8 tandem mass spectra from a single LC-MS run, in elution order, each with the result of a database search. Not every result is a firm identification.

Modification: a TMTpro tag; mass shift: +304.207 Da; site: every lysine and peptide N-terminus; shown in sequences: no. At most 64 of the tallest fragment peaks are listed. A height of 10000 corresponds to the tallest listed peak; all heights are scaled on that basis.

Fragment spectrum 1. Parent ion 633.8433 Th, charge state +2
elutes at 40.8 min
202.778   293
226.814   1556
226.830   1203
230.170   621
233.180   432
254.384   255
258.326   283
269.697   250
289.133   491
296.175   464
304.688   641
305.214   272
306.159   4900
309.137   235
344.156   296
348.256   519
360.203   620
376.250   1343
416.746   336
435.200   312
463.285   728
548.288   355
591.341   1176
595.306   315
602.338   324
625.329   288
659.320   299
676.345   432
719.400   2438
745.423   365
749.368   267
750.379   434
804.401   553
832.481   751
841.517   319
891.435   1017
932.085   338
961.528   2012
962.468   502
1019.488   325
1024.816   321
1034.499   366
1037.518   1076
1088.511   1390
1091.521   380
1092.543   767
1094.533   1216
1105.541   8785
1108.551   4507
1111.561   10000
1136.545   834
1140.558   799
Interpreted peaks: 306.159 = y2, 435.200 = y3, 548.288 = y4, 676.345 = y5, 804.401 = y6, 891.435 = y7, 376.250 = b1, 463.285 = b2, 591.341 = b3, 719.400 = b4, 832.481 = b5, 961.528 = b6, 289.133 = y2-NH3, 659.320 = y5-NH3, 348.256 = a1, 625.329 = p-NH3 2+, 344.156 = SQQ internal, 305.214 = tag ion
ID: ASQQLEMR
Certainty: almost certain

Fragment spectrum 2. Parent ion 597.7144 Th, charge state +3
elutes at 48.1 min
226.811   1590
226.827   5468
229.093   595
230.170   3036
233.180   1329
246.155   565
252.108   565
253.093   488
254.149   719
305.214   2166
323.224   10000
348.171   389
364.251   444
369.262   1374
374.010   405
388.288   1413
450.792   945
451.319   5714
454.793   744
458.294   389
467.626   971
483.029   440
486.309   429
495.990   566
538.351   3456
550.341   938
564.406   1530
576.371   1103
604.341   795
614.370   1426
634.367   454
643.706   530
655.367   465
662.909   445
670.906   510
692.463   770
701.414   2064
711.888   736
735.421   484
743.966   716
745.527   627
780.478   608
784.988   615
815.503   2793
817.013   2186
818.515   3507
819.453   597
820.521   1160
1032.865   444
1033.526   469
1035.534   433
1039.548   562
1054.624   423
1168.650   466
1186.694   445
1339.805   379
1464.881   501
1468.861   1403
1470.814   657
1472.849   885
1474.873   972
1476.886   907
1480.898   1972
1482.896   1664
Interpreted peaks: 451.319 = y1, 564.406 = y2, 692.463 = y3, 820.521 = y4, 1054.624 = y6, 369.262 = b1 2+, 450.792 = b2 2+, 486.309 = b3 2+, 550.341 = b4 2+, 614.370 = b5 2+, 305.214 = tag ion
ID: KYAQQIK
Certainty: almost certain

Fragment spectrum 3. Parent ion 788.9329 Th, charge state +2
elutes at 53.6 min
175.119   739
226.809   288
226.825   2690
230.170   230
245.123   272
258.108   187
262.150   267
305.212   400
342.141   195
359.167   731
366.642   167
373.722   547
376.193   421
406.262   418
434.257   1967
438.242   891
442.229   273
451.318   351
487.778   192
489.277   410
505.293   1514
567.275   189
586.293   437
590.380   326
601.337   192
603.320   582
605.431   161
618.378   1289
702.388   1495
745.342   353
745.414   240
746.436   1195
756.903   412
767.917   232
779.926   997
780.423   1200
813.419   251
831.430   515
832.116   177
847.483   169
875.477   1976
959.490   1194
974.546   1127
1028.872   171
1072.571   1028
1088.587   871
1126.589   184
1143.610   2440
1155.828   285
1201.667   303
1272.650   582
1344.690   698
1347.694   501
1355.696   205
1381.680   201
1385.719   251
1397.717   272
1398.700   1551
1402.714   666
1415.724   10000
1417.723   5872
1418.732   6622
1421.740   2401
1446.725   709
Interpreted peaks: 175.119 = y1, 262.150 = y2, 376.193 = y3, 489.277 = y4, 603.320 = y5, 702.388 = y6, 831.430 = y7, 959.490 = y8, 1072.571 = y9, 1143.610 = y10, 434.257 = b1, 505.293 = b2, 618.378 = b3, 746.436 = b4, 875.477 = b5, 974.546 = b6, 1088.587 = b7, 1201.667 = b8, 245.123 = y2-NH3, 359.167 = y3-NH3, 586.293 = y5-NH3, 813.419 = y7-H2O, 1126.589 = y10-NH3, 1385.719 = b10-NH3, 406.262 = a1, 590.380 = a3, 847.483 = a5, 779.926 = p-H2O 2+, 780.423 = p-NH3 2+, 442.229 = ALQE internal, 305.212 = tag ion
ID: EALQEVNINSR
Certainty: almost certain

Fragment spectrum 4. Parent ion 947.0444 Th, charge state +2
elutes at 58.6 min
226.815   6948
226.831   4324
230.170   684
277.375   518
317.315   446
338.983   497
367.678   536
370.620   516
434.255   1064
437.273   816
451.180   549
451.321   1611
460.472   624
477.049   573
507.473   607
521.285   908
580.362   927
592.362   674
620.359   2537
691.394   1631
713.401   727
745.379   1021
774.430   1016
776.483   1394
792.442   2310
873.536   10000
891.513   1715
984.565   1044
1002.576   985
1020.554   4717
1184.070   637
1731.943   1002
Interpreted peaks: 451.321 = y1, 580.362 = y2, 776.483 = y4, 873.536 = y5, 1002.576 = y6, 434.255 = b1, 521.285 = b2, 620.359 = b3, 691.394 = b4, 792.442 = b5, 891.513 = b6, 1020.554 = b7, 984.565 = y6-H2O, 774.430 = b5-H2O, 592.362 = a3
ID: ESVATVEPPVEK
Certainty: almost certain

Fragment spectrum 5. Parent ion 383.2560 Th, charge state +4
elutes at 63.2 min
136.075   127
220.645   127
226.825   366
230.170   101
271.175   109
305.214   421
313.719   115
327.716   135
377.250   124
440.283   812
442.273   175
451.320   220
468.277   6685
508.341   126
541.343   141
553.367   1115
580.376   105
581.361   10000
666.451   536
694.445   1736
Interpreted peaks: 451.320 = y1, 508.341 = y2, 442.273 = b1, 541.343 = b2, 271.175 = b2 2+, 327.716 = b3 2+, 377.250 = b4 2+, 305.214 = tag ion
ID: HVIVVGLGK
Certainty: highly likely

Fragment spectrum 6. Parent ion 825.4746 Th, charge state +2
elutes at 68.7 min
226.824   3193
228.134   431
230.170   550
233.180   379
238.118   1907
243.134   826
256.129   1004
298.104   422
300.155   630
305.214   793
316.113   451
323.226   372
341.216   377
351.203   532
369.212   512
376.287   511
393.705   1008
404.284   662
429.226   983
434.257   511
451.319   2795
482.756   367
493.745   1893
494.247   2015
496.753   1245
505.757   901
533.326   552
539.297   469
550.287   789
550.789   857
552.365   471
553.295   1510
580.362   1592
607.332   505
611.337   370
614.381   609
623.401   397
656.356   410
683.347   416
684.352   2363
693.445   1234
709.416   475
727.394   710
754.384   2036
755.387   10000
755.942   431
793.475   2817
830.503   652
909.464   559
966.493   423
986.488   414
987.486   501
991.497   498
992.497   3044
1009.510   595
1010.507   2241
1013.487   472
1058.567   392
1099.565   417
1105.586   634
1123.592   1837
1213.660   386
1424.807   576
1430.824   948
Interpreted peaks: 451.319 = y1, 552.365 = y2, 623.401 = y3, 404.284 = b1, 533.326 = b2, 376.287 = a1, 793.475 = p-CH4SO 2+, 305.214 = tag ion
ID: VEM[Oxidation]FSLATK
Certainty: highly likely
Likely interfering peptide: THDQAELIEEATHLEK/3 at m/z 824.78, with 580.362 = y2, 693.445 = y3, 830.503 = y4, 986.488 = b6, 1099.565 = b7

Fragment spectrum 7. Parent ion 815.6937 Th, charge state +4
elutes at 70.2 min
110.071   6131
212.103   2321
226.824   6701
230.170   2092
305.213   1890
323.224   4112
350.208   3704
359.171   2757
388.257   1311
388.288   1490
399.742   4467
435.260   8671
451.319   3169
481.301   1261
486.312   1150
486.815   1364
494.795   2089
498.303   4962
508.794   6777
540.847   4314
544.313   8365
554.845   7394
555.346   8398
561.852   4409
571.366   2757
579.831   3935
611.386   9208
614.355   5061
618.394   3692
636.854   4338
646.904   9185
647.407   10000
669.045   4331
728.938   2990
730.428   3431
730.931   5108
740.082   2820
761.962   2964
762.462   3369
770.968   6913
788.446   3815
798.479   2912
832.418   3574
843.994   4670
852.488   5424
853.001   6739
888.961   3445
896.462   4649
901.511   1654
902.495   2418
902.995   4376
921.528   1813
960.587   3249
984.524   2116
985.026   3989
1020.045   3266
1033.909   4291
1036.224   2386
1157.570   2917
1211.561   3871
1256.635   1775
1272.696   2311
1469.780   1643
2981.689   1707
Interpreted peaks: 451.319 = y1, 896.462 = y5, 1157.570 = y7, 1256.635 = y8, 486.312 = b3 2+, 571.366 = b5 2+, 770.968 = b9 2+, 852.488 = b10 2+, 614.355 = b11 3+, 761.962 = b9-H2O 2+, 762.462 = b9-NH3 2+, 843.994 = b10-NH3 2+, 110.071 = H immonium, 305.213 = tag ion, 486.815 = b3 2+ iso1
ID: KAYLGLQGTYHYVNFSDENK
Certainty: more likely than not
Could also be: KAYLGIQGTYHYVNFSDENK - less likely
The I/L forms fit the peaks equally well.

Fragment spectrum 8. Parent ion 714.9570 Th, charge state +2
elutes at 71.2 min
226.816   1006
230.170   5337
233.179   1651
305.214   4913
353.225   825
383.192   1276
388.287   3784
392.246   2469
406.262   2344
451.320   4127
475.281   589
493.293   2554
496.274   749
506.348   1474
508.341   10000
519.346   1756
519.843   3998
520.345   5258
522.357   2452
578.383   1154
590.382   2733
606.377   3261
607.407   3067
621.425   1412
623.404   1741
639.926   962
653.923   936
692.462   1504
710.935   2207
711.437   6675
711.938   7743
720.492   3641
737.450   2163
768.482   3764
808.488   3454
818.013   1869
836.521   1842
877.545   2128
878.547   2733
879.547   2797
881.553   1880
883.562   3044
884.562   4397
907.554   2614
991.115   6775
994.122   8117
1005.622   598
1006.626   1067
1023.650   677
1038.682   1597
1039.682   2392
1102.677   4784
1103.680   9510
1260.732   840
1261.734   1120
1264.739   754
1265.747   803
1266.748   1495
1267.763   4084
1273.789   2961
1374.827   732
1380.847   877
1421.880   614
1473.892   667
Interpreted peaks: 451.320 = y1, 522.357 = y2, 621.425 = y3, 692.462 = y4, 1023.650 = y7, 406.262 = b1, 519.346 = b2, 590.382 = b3, 737.450 = b4, 808.488 = b5, 907.554 = b6, 1006.626 = y7-NH3, 305.214 = tag ion
ID: TIAFAVAK
Certainty: highly likely
Likely interfering peptide: STLKPGLDLVGK/3 at m/z 714.12, with 493.293 = b2, 508.341 = y2, 606.377 = b3, 607.407 = y3, 720.492 = y4, 1005.622 = y7, 1038.682 = b4, 1102.677 = y8

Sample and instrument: Source organism: Bdellovibrio bacteriovorus HD100. enzyme=trypsin. Instrument of acquisition: Orbitrap Fusion Lumos.